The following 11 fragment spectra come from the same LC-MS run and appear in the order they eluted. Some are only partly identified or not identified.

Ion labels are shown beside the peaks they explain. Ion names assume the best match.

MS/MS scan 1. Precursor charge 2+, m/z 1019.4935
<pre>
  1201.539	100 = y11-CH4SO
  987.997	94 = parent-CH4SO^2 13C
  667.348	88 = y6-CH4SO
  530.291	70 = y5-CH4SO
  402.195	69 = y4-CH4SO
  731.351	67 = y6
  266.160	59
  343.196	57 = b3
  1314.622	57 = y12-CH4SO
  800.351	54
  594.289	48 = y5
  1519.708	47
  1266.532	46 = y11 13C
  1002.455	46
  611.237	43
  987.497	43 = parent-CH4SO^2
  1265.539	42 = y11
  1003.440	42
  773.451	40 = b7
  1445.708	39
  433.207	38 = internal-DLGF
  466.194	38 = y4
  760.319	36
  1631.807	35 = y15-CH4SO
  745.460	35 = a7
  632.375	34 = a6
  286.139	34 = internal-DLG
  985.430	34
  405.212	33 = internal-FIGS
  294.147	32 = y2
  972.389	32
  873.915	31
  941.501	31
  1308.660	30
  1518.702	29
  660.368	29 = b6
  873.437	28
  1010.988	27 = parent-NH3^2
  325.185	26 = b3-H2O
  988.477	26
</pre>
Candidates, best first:
#1 KVDLGFIGSC[Carbamidomethyl]MVHKGDM[Oxidation]K (90%)
Modified residues: carbamidomethylation on C10 and oxidation on M17 | Elemental formula: C87H144N24O26S3 | Matched intensity: 66% | Bond coverage: 7 of 17 | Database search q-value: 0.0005 | Protein's organism: Flavobacterium johnsoniae

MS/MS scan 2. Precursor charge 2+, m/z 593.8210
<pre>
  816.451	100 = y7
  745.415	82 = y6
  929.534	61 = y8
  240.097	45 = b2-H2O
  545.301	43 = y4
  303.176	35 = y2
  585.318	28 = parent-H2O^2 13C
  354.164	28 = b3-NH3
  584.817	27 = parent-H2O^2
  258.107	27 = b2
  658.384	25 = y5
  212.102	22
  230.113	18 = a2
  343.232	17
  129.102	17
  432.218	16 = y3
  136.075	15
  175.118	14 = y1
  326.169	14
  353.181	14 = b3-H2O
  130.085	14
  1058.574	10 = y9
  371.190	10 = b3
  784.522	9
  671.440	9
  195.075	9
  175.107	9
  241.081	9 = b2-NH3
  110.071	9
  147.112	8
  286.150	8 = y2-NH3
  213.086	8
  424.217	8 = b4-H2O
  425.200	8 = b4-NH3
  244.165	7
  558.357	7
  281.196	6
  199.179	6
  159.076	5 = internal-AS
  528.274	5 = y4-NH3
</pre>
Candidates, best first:
#1 QEIASIIEQR (99%)
Modified residues: none | Elemental formula: C50H87N15O18 | Matched intensity: 77% | Bond coverage: 9 of 9 | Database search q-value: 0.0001 | Protein's organism: Flavobacterium johnsoniae

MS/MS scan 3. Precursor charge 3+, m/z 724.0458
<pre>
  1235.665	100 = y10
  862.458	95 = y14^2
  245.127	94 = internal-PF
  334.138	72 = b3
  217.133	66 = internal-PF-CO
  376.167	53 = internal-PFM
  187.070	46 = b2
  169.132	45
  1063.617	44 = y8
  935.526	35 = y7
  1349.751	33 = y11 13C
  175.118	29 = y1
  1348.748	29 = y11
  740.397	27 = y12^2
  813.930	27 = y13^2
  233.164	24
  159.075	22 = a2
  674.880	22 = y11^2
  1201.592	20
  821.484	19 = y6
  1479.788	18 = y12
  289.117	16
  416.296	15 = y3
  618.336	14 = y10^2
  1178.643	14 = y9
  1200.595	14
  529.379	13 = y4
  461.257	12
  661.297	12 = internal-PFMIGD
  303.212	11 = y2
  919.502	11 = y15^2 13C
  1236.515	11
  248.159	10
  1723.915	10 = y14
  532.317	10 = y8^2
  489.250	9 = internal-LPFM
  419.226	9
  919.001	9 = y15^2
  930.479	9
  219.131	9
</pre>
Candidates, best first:
#1 GEFLPFMIGDKNYELLKR (50%)
#2 GEFIPFMIGDKNYELLKR (50%)
I/L variants: identical fragment masses.

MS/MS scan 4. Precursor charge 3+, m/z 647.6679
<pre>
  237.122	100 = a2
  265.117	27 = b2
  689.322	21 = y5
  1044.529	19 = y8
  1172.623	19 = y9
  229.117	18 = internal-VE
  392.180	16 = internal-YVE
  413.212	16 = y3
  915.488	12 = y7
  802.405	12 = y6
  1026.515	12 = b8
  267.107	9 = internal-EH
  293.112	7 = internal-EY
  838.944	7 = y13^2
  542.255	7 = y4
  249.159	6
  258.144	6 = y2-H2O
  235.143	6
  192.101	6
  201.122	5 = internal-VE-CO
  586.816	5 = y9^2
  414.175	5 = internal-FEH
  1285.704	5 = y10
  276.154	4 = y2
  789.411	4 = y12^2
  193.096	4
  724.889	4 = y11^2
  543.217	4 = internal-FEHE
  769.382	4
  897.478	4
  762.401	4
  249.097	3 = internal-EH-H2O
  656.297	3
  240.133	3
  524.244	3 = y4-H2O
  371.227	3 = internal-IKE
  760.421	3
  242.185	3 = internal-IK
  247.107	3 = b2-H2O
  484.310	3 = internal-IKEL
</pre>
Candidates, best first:
#1 TYVEYIKELIFEHEK (99%)
Modified residues: none | Elemental formula: C92H137N19O27 | Matched intensity: 89% | Bond coverage: 12 of 14 | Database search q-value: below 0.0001 | Protein's organism: Flavobacterium johnsoniae

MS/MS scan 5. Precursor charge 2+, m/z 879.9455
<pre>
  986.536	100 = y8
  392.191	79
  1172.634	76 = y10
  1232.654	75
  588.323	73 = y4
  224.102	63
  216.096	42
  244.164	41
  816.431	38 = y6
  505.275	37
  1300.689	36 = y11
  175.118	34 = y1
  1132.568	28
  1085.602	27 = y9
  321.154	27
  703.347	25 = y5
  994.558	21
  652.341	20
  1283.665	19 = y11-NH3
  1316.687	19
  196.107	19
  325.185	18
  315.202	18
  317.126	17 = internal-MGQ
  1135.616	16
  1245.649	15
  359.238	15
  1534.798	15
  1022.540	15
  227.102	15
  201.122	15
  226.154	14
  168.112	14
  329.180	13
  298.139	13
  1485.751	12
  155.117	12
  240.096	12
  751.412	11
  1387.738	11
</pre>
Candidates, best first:
#1 AAMGQQSVGIIDNWLR (99%)
Modified residues: none | Elemental formula: C76H123N23O23S | Matched intensity: 38% | Bond coverage: 8 of 15 | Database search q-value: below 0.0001 | Protein's organism: Flavobacterium johnsoniae

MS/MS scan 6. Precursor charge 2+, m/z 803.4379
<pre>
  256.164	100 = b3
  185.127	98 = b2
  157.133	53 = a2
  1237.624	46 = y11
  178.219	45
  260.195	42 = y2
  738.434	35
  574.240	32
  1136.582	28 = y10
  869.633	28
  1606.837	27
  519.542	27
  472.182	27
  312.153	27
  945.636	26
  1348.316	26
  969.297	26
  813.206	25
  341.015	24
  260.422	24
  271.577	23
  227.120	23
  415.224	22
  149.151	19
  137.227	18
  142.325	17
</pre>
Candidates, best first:
#1 ALAITDATFDEVVLK (90%)
Modified residues: none | Elemental formula: C73H120N16O24 | Matched intensity: 41% | Bond coverage: 5 of 14 | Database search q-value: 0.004 | Protein's organism: Flavobacterium johnsoniae

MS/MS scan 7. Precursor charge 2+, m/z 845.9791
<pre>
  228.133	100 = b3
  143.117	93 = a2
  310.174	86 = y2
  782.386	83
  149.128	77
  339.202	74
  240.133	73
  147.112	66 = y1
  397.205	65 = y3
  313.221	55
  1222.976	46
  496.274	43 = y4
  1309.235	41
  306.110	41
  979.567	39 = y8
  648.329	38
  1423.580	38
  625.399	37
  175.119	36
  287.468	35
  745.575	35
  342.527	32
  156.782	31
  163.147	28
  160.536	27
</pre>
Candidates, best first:
#1 GLGIEELKELIVSYK (90%)
Modified residues: none | Elemental formula: C78H131N17O24 | Matched intensity: 37% | Bond coverage: 6 of 14 | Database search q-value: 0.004 | Protein's organism: Flavobacterium johnsoniae

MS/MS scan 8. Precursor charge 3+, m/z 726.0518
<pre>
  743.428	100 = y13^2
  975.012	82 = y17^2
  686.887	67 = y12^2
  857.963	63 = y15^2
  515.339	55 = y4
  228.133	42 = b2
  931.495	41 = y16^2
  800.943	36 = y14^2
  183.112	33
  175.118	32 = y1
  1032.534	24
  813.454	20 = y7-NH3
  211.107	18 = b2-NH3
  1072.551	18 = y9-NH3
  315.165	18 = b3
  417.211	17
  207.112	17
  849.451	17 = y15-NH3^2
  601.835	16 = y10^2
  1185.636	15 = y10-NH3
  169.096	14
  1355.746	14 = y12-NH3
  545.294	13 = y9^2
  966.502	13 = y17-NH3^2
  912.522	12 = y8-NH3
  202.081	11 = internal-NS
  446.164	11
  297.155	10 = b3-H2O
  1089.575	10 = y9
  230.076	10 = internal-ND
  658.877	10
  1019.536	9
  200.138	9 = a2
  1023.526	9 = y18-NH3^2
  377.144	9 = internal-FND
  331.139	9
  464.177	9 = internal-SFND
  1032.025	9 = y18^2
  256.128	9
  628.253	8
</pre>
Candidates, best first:
#1 LNSFNDLGLLC[Carbamidomethyl]VTVDALRR (99%)
Modified residues: carbamidomethylation on C11 | Elemental formula: C94H158N28O29S | Matched intensity: 83% | Bond coverage: 11 of 18 | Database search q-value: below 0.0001 | Protein's organism: Flavobacterium johnsoniae

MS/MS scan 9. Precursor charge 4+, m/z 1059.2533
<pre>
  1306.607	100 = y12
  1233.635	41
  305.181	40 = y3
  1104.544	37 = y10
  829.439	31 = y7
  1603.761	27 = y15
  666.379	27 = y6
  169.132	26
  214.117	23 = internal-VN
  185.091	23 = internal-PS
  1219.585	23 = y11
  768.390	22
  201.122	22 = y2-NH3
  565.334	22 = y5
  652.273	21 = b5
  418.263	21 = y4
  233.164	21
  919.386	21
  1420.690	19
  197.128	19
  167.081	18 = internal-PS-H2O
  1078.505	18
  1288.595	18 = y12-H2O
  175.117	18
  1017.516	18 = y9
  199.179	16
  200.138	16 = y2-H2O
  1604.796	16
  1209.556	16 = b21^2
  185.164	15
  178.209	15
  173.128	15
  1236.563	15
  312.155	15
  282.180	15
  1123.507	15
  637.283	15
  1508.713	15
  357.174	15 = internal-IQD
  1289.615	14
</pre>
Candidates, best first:
#1 M[Oxidation]KDFNPADKIQDLQYFGEFGGVNPSISDSSTYTFLSAK (90%)
Modified residues: oxidation on M1 | Elemental formula: C190H281N45O63S | Matched intensity: 57% | Bond coverage: 12 of 37 | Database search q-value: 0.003 | Protein's organism: Flavobacterium johnsoniae

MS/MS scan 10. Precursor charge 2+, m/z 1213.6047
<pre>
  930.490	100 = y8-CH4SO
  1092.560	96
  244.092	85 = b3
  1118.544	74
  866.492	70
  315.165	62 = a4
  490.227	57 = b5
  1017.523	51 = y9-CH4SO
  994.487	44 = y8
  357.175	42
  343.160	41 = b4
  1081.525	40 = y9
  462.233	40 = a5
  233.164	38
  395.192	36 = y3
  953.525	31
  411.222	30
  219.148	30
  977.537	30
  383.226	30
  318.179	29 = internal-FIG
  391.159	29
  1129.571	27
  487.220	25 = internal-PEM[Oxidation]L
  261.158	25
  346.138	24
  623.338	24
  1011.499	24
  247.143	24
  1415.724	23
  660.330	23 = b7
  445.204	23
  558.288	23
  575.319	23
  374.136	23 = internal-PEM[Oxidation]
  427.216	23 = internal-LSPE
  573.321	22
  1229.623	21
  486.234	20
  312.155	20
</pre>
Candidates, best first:
#1 GADVFIGLSSGDILSPEM[Oxidation]LLTM[Oxidation]K (90%)
Modified residues: oxidation on M18 and oxidation on M22 | Elemental formula: C106H176N24O36S2 | Matched intensity: 45% | Bond coverage: 7 of 22 | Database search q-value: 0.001

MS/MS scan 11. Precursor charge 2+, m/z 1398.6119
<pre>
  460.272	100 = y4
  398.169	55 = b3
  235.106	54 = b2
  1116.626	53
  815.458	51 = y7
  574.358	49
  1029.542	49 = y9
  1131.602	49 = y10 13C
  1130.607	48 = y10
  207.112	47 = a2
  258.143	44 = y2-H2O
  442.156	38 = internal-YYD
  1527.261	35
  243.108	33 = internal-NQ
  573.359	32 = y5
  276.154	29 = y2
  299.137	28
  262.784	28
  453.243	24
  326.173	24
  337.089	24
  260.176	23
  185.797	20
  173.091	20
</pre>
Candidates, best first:
#1 SFYYDNEESTDDTVTDVNQIAIEK (90%)
Modified residues: none | Elemental formula: C120H178N28O49 | Matched intensity: 66% | Bond coverage: 8 of 23 | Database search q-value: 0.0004 | Protein's organism: Flavobacterium johnsoniae

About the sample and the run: Taxon: Flavobacterium johnsoniae UW101. Sample details: strain: UW101; material: soluble fraction; extract: SDS-PAGE gel bands, trypsin digest. Proteolytic enzyme: trypsin. Spectra from Orbitrap Fusion Lumos.